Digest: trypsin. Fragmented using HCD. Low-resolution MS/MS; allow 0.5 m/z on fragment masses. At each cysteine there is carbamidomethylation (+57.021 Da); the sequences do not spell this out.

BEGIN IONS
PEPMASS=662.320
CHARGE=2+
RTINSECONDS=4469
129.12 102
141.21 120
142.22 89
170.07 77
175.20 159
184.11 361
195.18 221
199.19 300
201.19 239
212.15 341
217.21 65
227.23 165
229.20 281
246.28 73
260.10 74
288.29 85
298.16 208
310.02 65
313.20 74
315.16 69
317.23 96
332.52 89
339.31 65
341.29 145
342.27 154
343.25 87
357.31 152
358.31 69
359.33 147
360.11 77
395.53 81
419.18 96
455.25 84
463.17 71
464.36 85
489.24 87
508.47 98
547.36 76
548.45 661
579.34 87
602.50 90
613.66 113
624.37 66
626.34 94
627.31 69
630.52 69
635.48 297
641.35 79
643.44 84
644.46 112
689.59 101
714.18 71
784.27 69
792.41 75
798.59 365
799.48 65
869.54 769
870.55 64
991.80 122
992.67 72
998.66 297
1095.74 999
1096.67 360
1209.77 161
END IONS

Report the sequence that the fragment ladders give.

Precursor record: m/z 662.320 | charge 2+ | neutral mass 1322.625 Da.

The y ions, taken from the C-terminus, build up from water plus a proton (19.018):
y1 175.20: +156.18 = R
y2 246.28: +71.08 = A
y3 359.33: +113.05 = L/I
y5 635.48: +276.15 = a gap (could be E + F, or E + M(+15.99), or L/I + Y, in either order)
y6 798.59: +163.11 = Y
y7 869.54: +70.95 = A
y8 998.66: +129.12 = E
y9 1095.74: +97.08 = P
y10 1209.77: +114.03 = N
Between the last y ion and the whole peptide (MH+): 113.86 = N

Reading from the N-terminal end, the b series starts at a proton (1.007):
b2 229.20: +228.19 = a gap (could be D + L/I, or E + V, or M + P, or N + N, in either order)
b4 455.25: +226.05 = a gap (could be E + P, or L/I + L/I, in either order)

These steps get as far as NNPEAY[276.15]LAR, leaving the gaps open. L = Leu or Ile.

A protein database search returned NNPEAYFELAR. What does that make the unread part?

FE weighs 276.111, for the gap of 276.15.
The peptide's calculated mass is 1322.626 Da.

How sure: confident, 99%
Fragment ions: y1 = 175.20 | y2 = 246.28 | y3 = 359.33 | y5 = 635.48 | y6 = 798.59 | y7 = 869.54 | y8 = 998.66 | y9 = 1095.74 | y9++ = 548.45 | y10 = 1209.77 | b2 = 229.20 | b4 = 455.25 | y3-H2O = 341.29 | y3-NH3 = 342.27 | b2-NH3 = 212.15 | a2 = 201.19 | a3 = 298.16 | y6 isotope = 799.48 | y7 isotope = 870.55 | y9 isotope = 1096.67